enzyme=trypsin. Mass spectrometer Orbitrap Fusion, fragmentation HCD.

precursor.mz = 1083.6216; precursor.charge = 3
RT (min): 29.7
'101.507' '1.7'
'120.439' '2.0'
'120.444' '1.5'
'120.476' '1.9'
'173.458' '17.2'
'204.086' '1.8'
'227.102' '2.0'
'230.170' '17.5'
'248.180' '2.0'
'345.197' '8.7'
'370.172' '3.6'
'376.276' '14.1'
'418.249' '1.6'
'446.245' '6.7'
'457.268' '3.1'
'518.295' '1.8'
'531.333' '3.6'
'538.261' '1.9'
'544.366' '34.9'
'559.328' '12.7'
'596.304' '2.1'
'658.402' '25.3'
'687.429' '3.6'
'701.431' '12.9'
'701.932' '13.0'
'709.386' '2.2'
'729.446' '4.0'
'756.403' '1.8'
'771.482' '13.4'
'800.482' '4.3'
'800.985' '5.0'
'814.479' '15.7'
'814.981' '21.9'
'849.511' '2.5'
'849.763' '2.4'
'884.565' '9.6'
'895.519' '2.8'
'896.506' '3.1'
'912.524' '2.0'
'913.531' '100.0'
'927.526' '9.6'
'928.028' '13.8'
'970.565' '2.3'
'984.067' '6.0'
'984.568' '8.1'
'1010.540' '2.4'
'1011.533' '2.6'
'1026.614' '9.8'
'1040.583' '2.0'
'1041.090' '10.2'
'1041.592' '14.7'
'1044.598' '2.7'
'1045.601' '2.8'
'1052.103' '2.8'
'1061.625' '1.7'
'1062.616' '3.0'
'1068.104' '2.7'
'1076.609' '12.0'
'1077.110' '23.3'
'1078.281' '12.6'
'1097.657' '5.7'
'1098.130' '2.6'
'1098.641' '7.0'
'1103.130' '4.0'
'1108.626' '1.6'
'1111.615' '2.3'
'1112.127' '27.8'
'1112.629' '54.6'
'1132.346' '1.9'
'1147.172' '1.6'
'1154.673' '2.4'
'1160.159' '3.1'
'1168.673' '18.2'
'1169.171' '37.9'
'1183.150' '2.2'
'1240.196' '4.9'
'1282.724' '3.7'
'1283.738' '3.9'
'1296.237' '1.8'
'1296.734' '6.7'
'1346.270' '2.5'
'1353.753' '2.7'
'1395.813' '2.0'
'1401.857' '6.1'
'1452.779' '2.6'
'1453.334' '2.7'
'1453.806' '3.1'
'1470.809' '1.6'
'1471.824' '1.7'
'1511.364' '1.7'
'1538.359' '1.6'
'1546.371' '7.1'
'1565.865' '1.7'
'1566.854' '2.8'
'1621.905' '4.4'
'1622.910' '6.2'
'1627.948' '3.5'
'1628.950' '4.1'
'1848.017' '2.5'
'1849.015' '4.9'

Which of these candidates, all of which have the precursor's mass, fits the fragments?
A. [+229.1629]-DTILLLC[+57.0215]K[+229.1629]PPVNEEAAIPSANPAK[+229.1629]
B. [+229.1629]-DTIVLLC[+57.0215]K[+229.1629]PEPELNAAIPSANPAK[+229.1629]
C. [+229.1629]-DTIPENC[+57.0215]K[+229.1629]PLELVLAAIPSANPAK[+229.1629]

The answer is [+229.1629]-DTIVLLC[+57.0215]K[+229.1629]PEPELNAAIPSANPAK[+229.1629], option B. The b and y ion matches total 16 for A, 30 for B and 16 for C.

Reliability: near certain, 99%
Matched peaks:
227.102,int(PE)
230.170,intact tag
345.197,b1
370.172,int(PSAN)
376.276,y1
418.249,a2
446.245,b2
457.268,y7(2+)
518.295,int(C[+57.0215]K[+229.1629])
531.333,a3
538.261,int(PSANPA)
544.366,y3
559.328,b3
596.304,int(PELNAA)
658.402,b4
701.431,b8(2+)
701.932,b8(2+) iso1
729.446,y5
771.482,b5
814.479,b10(2+)
814.981,b10(2+) iso1
884.565,b6
895.519,y7-H2O
896.506,y7-NH3
913.531,y7
927.526,b12(2+)
928.028,b12(2+) iso1
984.067,b13(2+)
984.568,b13(2+) iso1
1026.614,y8
1041.090,b14(2+)
1041.592,b14(2+) iso1
1044.598,b7
1045.601,b7 iso1
1068.104,b15-NH3(2+)
1076.609,b15(2+)
1077.110,b15(2+) iso1
1097.657,y9
1103.130,y17(2+)
1112.127,b16(2+)
1112.629,b16(2+) iso1
1160.159,b17-NH3(2+)
1183.150,y18(2+)
1282.724,y11
1283.738,y11 iso1
1296.237,b20(2+)
1395.813,y12
1401.857,b8
1621.905,y14
1622.910,y14 iso1
1627.948,b10
1628.950,b10 iso1
1848.017,y16
1849.015,y16 iso1